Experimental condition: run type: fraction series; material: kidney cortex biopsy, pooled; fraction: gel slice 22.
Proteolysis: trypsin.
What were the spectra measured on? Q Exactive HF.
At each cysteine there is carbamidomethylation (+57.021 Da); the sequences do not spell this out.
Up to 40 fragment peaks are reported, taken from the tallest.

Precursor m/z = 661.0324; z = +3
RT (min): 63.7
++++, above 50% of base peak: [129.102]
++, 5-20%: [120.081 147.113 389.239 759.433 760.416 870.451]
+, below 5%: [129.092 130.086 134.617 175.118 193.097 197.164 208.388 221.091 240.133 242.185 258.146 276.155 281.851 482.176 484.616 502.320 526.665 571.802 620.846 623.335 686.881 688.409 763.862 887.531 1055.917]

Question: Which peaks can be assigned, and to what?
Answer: 129.102: y1-H2O | 870.451: y14++ | 147.113: y1 | 759.433: y6 | 120.081: immonium F | 760.416: y12++ | 389.239: y3 | 130.086: y1-NH3 | 258.146: y2-H2O | 193.097: internal GY-CO | 887.531: y7 | 502.320: y4 | 620.846: y10-NH3++ | 276.155: y2 | 688.409: y5 | 686.881: y11++ | 221.091: internal GY | 623.335: y15+++ | 242.185: b2

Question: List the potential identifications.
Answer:
1. IKGYFDQELKAWLLEK (near certain, 99%)